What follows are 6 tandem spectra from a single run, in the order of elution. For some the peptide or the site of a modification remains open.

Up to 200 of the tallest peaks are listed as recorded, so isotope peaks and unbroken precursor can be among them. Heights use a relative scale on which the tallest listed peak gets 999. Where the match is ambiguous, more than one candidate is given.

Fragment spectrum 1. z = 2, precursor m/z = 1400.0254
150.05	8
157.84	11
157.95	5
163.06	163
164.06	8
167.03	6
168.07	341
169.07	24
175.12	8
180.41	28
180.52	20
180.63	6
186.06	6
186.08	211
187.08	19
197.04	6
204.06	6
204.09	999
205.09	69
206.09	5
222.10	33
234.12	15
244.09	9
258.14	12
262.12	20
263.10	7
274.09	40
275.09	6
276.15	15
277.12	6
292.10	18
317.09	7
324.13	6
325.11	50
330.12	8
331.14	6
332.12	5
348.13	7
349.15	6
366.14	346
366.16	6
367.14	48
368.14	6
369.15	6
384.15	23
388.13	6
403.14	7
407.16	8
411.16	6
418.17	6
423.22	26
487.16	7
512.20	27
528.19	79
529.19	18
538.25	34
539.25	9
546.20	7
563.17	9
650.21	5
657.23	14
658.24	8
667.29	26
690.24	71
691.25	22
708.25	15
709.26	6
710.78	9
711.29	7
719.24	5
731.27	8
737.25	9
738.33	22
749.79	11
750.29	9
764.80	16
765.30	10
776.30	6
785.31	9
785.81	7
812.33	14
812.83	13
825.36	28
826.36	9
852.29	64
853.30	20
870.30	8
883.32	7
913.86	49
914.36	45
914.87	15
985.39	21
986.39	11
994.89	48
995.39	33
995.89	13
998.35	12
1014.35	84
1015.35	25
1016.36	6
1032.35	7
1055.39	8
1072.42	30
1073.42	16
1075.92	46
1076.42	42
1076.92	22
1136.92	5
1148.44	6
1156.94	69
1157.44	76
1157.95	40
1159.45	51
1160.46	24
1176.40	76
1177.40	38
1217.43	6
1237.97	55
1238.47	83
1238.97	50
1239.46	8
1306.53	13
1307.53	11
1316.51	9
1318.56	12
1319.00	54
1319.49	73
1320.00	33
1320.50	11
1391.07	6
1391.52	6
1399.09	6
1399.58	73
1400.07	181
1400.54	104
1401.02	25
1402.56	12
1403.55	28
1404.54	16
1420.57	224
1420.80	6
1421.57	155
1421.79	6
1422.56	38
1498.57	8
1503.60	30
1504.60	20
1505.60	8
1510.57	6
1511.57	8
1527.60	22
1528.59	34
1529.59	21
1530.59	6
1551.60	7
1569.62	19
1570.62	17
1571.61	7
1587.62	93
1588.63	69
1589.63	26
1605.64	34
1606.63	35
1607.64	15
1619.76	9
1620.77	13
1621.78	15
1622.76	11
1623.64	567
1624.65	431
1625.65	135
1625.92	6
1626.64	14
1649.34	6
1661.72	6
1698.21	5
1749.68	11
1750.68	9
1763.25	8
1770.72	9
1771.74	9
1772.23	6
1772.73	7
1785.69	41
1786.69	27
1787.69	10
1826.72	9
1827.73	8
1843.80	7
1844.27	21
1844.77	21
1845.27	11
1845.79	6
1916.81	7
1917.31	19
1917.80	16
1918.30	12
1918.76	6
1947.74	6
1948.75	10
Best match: NFSSC[Carbamidomethyl]SAEDFEK, glycosylated (about 1378 Da of glycan, composition uncertain) (0.90)
Observed mass: 2798.036 Da
Labelled peaks:
276.15 y(2)
423.22 y(3)
538.25 y(4)
667.29 y(5)
738.33 y(6)
825.36 y(7)
985.39 y(8)
1072.42 y(9)
1159.45 y(10)
1306.53 y(11)
262.12 b(2)
998.35 b(9)
258.14 y(2)-H2O
234.12 a(2)
168.07 HexNAc-2H2O
186.08 HexNAc-H2O
204.09 HexNAc
366.14 HexHexNAc
528.19 Hex2HexNAc
812.33 Y1²⁺
913.86 Y2²⁺
994.89 Y3²⁺
1075.92 Y4²⁺
1156.94 Y5²⁺
1420.57 Y0
1623.64 Y1
263.10 int DF
277.12 int FE
403.14 int SAED
169.07 HexNAc-2H2O iso1
187.08 HexNAc-H2O iso1
205.09 HexNAc iso1
206.09 HexNAc iso2
367.14 HexHexNAc iso1
368.14 HexHexNAc iso2
529.19 Hex2HexNAc iso1
539.25 y(4) iso1
812.83 Y1²⁺ iso1
826.36 y(7) iso1
914.36 Y2²⁺ iso1
914.87 Y2²⁺ iso2
986.39 y(8) iso1
995.39 Y3²⁺ iso1
995.89 Y3²⁺ iso2
1076.42 Y4²⁺ iso1
1076.92 Y4²⁺ iso2
1157.44 Y5²⁺ iso1
1157.95 Y5²⁺ iso2
1160.46 y(10) iso1
1307.53 y(11) iso1
1421.57 Y0 iso1
1422.56 Y0 iso2
1624.65 Y1 iso1
1625.65 Y1 iso2
1626.64 Y1 iso3

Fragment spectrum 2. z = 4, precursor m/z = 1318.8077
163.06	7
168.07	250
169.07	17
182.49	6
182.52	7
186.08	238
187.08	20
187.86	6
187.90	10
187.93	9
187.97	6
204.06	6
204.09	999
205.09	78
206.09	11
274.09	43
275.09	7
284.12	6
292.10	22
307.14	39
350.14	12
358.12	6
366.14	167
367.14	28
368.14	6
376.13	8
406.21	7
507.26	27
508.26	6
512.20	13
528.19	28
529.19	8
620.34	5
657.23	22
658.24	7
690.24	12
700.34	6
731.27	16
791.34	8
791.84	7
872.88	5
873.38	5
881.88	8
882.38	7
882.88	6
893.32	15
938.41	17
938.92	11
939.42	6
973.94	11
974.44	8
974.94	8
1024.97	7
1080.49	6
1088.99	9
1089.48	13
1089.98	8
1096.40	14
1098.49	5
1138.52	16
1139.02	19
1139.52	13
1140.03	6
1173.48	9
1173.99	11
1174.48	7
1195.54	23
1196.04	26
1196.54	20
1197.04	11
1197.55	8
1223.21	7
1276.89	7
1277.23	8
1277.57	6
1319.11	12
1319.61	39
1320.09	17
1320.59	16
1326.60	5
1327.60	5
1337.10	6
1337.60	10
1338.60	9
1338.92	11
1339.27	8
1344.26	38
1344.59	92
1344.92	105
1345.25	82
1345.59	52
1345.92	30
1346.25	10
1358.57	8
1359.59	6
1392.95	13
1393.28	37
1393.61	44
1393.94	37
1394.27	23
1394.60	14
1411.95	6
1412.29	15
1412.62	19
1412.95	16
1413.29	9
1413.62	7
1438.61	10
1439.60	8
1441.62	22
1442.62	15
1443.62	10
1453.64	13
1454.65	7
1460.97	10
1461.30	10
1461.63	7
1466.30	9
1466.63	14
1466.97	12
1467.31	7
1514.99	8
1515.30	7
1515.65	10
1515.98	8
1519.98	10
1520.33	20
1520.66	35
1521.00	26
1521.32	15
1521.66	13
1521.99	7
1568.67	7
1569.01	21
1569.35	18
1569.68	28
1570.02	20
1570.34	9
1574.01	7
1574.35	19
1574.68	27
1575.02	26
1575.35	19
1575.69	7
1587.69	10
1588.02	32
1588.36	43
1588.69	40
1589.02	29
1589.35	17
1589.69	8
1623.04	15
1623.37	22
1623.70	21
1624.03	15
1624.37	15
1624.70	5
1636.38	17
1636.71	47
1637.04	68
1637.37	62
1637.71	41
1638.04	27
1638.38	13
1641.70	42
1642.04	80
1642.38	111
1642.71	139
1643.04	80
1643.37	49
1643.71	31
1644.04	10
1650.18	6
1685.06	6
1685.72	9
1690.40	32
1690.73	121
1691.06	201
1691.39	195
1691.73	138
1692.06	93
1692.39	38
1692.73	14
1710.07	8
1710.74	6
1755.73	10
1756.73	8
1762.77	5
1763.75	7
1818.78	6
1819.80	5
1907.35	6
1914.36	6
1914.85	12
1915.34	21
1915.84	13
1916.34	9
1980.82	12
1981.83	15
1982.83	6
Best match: C[Carbamidomethyl]SQKPVTHC[Carbamidomethyl]VEDGTYLATEVNPADTC[Carbamidomethyl]C[Carbamidomethyl]NITVC[Carbamidomethyl]K carrying about 1445 Da of N-glycan of unsettled composition (0.90)
Observed mass: 5271.202 Da
Labelled peaks:
307.14 y(2)
507.26 y(4)
1441.62 b(12)
938.41 b(16)²⁺
973.94 b(17)²⁺
1138.52 b(20)²⁺
1195.54 b(21)²⁺
1413.62 a(12)
168.07 HexNAc-2H2O
186.08 HexNAc-H2O
204.09 HexNAc
366.14 HexHexNAc
512.20 HexHexNAcFuc
528.19 Hex2HexNAc
1344.26 Y1³⁺
1392.95 Y1+Fuc³⁺
284.12 int PAD
169.07 HexNAc-2H2O iso1
187.08 HexNAc-H2O iso1
205.09 HexNAc iso1
206.09 HexNAc iso2
367.14 HexHexNAc iso1
368.14 HexHexNAc iso2
508.26 y(4) iso1
529.19 Hex2HexNAc iso1
938.92 b(16)²⁺ iso1
939.42 b(16)²⁺ iso2
974.44 b(17)²⁺ iso1
974.94 b(17)²⁺ iso2
1139.02 b(20)²⁺ iso1
1139.52 b(20)²⁺ iso2
1140.03 b(20)²⁺ iso3
1196.04 b(21)²⁺ iso1
1196.54 b(21)²⁺ iso2
1197.04 b(21)²⁺ iso3
1344.59 Y1³⁺ iso1
1344.92 Y1³⁺ iso2
1345.25 Y1³⁺ iso3
1393.28 Y1+Fuc³⁺ iso1
1393.61 Y1+Fuc³⁺ iso2
1393.94 Y1+Fuc³⁺ iso3
1442.62 b(12) iso1
1443.62 b(12) iso2

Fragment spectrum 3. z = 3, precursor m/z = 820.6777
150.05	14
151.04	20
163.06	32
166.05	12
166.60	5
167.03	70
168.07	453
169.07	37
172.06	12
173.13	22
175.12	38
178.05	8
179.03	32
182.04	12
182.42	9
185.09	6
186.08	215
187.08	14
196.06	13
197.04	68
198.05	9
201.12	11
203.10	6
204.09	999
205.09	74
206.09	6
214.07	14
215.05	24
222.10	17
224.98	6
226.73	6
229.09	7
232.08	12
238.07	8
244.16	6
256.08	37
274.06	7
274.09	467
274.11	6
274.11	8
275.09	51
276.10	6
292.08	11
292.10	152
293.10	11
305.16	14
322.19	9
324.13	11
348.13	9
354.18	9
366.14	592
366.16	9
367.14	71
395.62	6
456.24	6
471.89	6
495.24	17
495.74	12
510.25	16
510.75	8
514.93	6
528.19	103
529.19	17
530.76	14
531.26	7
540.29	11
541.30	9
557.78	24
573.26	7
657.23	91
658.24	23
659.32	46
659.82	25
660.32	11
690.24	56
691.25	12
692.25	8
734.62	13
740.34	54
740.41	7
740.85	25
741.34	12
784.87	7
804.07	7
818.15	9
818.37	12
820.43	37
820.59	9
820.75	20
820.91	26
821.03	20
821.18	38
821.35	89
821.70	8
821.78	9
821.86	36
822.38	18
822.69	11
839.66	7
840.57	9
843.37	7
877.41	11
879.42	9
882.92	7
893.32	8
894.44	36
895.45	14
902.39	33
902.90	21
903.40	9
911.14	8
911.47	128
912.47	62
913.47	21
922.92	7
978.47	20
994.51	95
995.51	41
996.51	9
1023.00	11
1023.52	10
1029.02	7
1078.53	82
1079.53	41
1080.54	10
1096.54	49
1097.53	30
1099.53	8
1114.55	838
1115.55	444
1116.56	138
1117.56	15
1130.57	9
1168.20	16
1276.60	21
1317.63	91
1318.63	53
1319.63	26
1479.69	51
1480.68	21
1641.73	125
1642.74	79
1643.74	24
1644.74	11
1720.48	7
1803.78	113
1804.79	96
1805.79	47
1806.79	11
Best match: N[Glycan:HexNAc3Hex4NeuAc1]GSLFAFR (0.90)
Mods: an N-glycan of composition HexNAc3Hex4NeuAc1 on N1
Formula: C101H158N16O54
Cleavages seen: 2 of 7
Observed mass: 2459.011 Da
Labelled peaks:
175.12 y(1)
540.29 y(4)
305.16 y(2)-NH3
168.07 HexNAc-2H2O
186.08 HexNAc-H2O
204.09 HexNAc
274.09 NeuAc-H2O
292.10 NeuAc
366.14 HexHexNAc
528.19 Hex2HexNAc
557.78 Y1²⁺
657.23 HexHexNAcNeuAc
659.32 Y2²⁺
740.34 Y3²⁺
902.39 Y5²⁺
911.47 Y0
1114.55 Y1
1317.63 Y2
1479.69 Y3
1641.73 Y4
1803.78 Y5
173.13 int SL-CO
201.12 int SL
169.07 HexNAc-2H2O iso1
187.08 HexNAc-H2O iso1
205.09 HexNAc iso1
206.09 HexNAc iso2
275.09 NeuAc-H2O iso1
276.10 NeuAc-H2O iso2
293.10 NeuAc iso1
367.14 HexHexNAc iso1
529.19 Hex2HexNAc iso1
658.24 HexHexNAcNeuAc iso1
659.82 Y2²⁺ iso1
660.32 Y2²⁺ iso2
740.85 Y3²⁺ iso1
741.34 Y3²⁺ iso2
902.90 Y5²⁺ iso1
903.40 Y5²⁺ iso2
912.47 Y0 iso1
913.47 Y0 iso2
1115.55 Y1 iso1
1116.56 Y1 iso2
1117.56 Y1 iso3
1318.63 Y2 iso1
1319.63 Y2 iso2
1480.68 Y3 iso1
1642.74 Y4 iso1
1643.74 Y4 iso2
1644.74 Y4 iso3
1804.79 Y5 iso1
1805.79 Y5 iso2
1806.79 Y5 iso3

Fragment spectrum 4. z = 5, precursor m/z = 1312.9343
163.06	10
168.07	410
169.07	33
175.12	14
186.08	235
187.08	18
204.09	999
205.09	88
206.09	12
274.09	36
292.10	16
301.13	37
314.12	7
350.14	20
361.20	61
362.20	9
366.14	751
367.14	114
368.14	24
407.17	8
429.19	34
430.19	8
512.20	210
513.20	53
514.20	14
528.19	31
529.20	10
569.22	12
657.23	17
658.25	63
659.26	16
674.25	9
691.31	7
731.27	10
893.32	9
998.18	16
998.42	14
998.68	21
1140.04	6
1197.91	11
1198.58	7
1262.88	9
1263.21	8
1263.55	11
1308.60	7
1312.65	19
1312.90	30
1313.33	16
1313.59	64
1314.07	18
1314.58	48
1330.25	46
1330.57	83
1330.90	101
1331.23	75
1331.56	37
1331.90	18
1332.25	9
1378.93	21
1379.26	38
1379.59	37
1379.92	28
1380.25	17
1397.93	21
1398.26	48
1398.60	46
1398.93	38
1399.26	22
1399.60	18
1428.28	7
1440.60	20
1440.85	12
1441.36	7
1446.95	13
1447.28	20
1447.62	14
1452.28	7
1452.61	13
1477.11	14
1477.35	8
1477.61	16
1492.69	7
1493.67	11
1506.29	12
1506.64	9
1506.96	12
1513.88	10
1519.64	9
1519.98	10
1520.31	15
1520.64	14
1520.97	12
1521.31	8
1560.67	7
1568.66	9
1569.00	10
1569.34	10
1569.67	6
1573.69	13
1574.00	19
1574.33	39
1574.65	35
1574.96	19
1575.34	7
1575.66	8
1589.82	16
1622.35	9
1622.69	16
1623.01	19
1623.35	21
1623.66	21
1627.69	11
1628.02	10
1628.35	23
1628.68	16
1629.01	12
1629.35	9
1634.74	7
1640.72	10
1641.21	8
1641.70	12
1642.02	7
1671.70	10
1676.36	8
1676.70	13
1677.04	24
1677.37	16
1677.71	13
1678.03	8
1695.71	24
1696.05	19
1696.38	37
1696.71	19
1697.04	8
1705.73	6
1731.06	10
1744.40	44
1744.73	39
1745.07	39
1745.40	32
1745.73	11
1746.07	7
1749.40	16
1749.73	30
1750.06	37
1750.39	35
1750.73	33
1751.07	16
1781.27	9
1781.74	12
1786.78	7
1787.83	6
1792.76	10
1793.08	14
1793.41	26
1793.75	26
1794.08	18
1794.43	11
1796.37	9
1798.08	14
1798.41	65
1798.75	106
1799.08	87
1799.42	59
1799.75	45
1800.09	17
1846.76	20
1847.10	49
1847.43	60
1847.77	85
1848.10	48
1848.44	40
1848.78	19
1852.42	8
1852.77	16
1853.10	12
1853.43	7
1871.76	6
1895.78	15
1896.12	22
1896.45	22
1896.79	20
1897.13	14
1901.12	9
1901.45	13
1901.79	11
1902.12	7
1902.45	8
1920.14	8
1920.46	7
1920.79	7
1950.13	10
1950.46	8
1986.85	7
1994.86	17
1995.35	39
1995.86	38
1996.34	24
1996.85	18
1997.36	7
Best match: unassigned
Observed mass: 6559.635 Da

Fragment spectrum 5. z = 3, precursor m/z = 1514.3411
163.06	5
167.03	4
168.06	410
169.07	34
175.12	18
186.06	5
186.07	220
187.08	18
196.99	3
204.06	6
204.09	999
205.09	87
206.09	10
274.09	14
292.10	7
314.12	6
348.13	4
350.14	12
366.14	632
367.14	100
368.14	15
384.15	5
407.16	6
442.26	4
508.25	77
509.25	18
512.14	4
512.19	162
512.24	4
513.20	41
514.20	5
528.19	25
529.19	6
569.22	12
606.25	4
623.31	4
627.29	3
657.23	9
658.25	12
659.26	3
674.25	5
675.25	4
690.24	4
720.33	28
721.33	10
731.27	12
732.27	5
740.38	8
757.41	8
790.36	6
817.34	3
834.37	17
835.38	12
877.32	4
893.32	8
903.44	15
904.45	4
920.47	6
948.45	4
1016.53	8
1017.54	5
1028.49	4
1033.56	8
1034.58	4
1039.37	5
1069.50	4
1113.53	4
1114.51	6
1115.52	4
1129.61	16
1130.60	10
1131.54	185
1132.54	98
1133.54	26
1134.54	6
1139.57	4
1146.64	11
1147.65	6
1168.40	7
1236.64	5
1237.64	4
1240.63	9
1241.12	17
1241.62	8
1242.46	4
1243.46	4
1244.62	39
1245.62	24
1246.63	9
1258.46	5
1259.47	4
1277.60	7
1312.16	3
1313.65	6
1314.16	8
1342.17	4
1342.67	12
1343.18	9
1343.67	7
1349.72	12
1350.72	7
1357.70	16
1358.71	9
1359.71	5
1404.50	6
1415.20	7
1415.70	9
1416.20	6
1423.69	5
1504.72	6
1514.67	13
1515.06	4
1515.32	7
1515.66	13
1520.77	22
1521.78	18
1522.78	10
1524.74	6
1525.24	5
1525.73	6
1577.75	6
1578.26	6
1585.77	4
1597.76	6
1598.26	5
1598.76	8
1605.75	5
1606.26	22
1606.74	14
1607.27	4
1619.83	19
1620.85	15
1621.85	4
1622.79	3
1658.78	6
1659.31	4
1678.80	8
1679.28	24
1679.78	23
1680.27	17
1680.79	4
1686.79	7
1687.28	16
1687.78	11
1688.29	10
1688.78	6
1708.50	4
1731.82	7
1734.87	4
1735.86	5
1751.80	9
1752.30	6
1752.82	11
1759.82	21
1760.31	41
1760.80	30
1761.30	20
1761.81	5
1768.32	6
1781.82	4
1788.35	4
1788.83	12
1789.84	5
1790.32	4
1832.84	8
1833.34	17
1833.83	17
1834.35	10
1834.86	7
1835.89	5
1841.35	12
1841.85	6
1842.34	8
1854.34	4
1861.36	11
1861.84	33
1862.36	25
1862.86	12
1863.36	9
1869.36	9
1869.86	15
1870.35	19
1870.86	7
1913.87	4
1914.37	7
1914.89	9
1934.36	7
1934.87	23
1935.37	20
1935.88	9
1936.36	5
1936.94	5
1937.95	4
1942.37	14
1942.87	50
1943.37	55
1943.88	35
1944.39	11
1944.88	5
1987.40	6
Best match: unknown
Observed mass: 4540.001 Da

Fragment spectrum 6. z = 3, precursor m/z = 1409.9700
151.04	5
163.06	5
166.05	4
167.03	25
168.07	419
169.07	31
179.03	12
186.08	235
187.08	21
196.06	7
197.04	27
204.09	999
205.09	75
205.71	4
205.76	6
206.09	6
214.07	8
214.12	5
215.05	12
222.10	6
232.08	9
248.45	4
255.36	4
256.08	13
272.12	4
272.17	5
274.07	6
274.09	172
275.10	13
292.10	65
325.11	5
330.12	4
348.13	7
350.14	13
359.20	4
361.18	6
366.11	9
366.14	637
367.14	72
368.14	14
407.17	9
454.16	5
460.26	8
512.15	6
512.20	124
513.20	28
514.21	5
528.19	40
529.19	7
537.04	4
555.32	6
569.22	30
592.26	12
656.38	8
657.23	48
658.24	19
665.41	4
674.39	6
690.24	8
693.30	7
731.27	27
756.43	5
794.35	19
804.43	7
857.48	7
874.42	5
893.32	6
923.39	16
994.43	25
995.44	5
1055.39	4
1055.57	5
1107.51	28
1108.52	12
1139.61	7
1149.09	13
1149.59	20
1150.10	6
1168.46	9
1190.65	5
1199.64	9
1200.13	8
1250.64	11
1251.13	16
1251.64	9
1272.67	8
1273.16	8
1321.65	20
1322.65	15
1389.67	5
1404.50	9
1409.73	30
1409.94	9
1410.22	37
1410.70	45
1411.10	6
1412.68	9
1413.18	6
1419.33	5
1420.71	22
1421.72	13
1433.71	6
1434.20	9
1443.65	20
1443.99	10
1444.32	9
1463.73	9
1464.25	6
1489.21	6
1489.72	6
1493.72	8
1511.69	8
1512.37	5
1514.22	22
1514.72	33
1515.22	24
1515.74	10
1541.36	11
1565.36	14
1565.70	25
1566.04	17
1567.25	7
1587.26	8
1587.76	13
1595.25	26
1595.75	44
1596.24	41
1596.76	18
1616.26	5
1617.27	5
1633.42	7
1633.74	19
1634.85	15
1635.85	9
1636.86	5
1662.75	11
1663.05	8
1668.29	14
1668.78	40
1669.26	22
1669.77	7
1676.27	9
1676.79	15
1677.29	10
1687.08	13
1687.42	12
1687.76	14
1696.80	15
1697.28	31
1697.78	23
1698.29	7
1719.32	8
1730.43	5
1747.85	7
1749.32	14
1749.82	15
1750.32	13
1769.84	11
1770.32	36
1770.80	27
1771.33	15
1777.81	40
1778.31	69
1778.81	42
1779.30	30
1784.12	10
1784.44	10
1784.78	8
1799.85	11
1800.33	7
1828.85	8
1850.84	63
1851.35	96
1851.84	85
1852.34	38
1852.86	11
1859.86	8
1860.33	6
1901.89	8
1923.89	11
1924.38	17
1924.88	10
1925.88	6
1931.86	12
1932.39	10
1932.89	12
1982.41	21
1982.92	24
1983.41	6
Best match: FVNVTIVTILAETTSDNEK carrying about 2134 Da of N-glycan of unsettled composition (0.90)
Observed mass: 4226.888 Da
Labelled peaks:
592.26 y(5)
794.35 y(7)
923.39 y(8)
994.43 y(9)
1107.51 y(10)
1321.65 y(12)
1420.71 y(13)
1634.85 y(15)
168.07 HexNAc-2H2O
186.08 HexNAc-H2O
204.09 HexNAc
366.14 HexHexNAc
512.20 HexHexNAcFuc
528.19 Hex2HexNAc
1149.09 Y1²⁺
1250.64 Y2²⁺
214.12 int VN
169.07 HexNAc-2H2O iso1
187.08 HexNAc-H2O iso1
205.09 HexNAc iso1
206.09 HexNAc iso2
367.14 HexHexNAc iso1
368.14 HexHexNAc iso2
513.20 HexHexNAcFuc iso1
514.21 HexHexNAcFuc iso2
529.19 Hex2HexNAc iso1
1108.52 y(10) iso1
1149.59 Y1²⁺ iso1
1150.10 Y1²⁺ iso2
1251.13 Y2²⁺ iso1
1251.64 Y2²⁺ iso2
1322.65 y(12) iso1
1421.72 y(13) iso1
1635.85 y(15) iso1
1636.86 y(15) iso2

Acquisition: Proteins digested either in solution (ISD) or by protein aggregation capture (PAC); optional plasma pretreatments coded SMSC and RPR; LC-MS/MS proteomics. The enzyme used for digestion was trypsin. Fragmentation mode: HCD.